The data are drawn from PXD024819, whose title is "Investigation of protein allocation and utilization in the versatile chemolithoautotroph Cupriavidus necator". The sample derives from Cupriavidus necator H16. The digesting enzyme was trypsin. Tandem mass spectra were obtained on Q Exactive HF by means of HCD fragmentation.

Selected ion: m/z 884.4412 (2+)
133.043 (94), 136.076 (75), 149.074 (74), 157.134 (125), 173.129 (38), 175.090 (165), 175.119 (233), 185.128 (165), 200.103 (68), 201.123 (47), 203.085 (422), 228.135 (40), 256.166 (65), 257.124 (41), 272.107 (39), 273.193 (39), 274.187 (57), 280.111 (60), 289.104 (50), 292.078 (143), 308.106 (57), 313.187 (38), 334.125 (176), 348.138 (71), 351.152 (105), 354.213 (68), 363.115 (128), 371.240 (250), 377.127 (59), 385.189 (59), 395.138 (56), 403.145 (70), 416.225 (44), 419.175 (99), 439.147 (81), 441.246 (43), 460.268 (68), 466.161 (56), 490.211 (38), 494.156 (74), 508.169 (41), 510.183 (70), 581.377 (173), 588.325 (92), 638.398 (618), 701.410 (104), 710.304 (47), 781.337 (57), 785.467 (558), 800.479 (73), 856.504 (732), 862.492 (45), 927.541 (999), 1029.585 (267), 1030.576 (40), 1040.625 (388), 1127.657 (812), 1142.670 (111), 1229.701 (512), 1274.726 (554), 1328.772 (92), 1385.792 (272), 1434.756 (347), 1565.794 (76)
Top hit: MAMC(+57.02)FSLAAFGPLPVR
Confidence: high, 99%
Mods: carbamidomethylation on C4
Molecular formula: C80H126N20O19S3
Monoisotopic mass: 1766.8670 Da
Backbone bonds with an ion: 13 of 15
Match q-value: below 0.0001
Protein match: 3-phosphoshikimate 1-carboxyvinyltransferase (aroA, Q0KDH9)
Position in protein: 396-411
Organism: Cupriavidus necator
Assignments:
| m/z | ion |
|---|---|
| 133.04 | imm. C(cam) |
| 157.13 | int(LA-CO) |
| 173.13 | int(SL-CO) |
| 175.09 | a2 |
| 175.12 | y1 |
| 185.13 | int(LA) |
| 201.12 | int(SL) |
| 203.09 | b2 |
| 256.17 | int(LAA) |
| 274.19 | y2 |
| 280.11 | int(C(+57.02)F-CO) |
| 292.08 | int(MC(+57.02)) |
| 308.11 | int(C(+57.02)F) |
| 334.13 | b3 |
| 354.21 | y3-NH3 |
| 363.12 | int(AMC(+57.02)) |
| 371.24 | y3 |
| 377.13 | int(C(+57.02)FS-H2O) |
| 395.14 | int(C(+57.02)FS) |
| 439.15 | int(MC(+57.02)F) |
| 466.16 | a4 |
| 494.16 | b4 |
| 510.18 | int(AMC(+57.02)F) |
| 581.38 | y5 |
| 638.40 | y6 |
| 785.47 | y7 |
| 856.50 | y8 |
| 927.54 | y9 |
| 1040.63 | y10 |
| 1127.66 | y11 |
| 1274.73 | y12 |
| 1434.76 | y13 |
| 1565.79 | y14 |